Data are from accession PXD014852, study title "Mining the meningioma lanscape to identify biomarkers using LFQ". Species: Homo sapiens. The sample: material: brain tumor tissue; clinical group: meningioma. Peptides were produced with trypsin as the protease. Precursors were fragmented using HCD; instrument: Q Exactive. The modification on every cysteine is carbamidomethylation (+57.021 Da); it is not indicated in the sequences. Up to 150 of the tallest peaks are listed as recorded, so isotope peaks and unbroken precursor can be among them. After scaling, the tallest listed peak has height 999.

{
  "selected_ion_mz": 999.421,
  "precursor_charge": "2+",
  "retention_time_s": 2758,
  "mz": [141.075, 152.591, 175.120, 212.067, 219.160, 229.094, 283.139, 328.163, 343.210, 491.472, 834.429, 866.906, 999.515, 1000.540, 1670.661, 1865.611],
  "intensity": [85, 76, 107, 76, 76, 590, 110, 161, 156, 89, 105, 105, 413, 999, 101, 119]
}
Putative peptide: NNVEQVCCSFECQPAR, probability 90%
Elemental formula: C79H124N26O29S3 | Calculated monoisotopic mass: 1996.8190 Da | Cleavages seen: 4 of 15 | Protein's organism: Homo sapiens
Ions assigned: {"175.120": "y1", "212.067": "b2-NH3", "229.094": "b2", "328.163": "b3", "343.210": "y3"}